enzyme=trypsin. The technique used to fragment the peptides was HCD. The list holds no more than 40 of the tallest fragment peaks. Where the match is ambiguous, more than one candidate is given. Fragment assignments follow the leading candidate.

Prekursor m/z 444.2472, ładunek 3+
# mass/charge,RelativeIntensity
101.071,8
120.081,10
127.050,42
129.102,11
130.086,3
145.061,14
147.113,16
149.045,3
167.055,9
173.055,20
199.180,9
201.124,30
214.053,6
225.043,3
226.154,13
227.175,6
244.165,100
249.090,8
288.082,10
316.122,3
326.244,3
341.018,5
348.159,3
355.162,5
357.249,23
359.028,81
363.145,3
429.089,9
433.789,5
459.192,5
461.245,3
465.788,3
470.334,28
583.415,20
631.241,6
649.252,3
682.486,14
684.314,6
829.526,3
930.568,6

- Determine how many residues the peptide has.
  The peptide has 12 residues.

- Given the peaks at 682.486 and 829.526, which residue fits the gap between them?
  Spacing 147.040 -> methionine (M) with oxidation, residue mass 147.035.

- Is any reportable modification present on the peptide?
  Modified: yes (oxidation on M6).

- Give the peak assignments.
    147.113 y1
  244.165 y2
  357.249 y3
  470.334 y4
  583.415 y5
  682.486 y6
  829.526 y7
  930.568 y8
  465.788 y8^2+
  173.055 b2
  288.082 b3
  649.252 b6
  129.102 y1-18
  130.086 y1-17
  226.154 y2-18
  433.789 y8-64^2+
  631.241 b6-18
  684.314 b7-64
  145.061 a2
  199.180 int. LI-28
  227.175 int. LI
  249.090 int. TM(+15.99)
  326.244 int. VLI
  348.159 int. TM(+15.99)V
  461.245 int. ITM(+15.99)V

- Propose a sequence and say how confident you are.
  1. GDDITM(+15.99)VLILPK | confident, 99%